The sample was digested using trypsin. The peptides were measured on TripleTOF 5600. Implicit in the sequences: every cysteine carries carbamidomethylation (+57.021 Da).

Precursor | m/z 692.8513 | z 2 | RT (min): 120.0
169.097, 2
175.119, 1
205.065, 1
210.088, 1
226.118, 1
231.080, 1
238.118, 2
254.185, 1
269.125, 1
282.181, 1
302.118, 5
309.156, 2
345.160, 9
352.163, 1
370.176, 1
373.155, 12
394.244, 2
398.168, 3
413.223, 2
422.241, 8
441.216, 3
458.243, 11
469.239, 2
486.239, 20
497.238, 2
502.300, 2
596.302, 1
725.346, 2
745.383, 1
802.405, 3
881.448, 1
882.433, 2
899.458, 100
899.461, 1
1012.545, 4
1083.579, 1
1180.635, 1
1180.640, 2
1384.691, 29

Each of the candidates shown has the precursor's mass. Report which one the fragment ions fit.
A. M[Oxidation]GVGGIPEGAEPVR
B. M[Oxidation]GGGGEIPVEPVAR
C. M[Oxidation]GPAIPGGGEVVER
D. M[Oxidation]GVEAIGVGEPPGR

Selected: C, M[Oxidation]GPAIPGGGEVVER.

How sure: confident, 99%
Peak labels:
  899.46 y9+
  1384.69 precursor+
  486.24 b5+
  373.16 b4+
  458.24 a5+
  345.16 a4+
  422.24 b5-CH4SO+
  302.12 b3+
  1012.55 y10+
  398.17 int. PGGGE
  802.41 y8+
  882.43 y9-NH3+
  497.24 int. PGGGEV
  502.30 y4+
  238.12 b3-CH4SO+
  309.16 b4-CH4SO+
  169.10 int. PA
  881.45 y9-H2O+
  745.38 y7+
  175.12 y1+
  1083.58 y11+
  1180.64 y12+
  269.13 int. PGGG
  205.07 b2+
  282.18 int. PAI
  226.12 int. GPA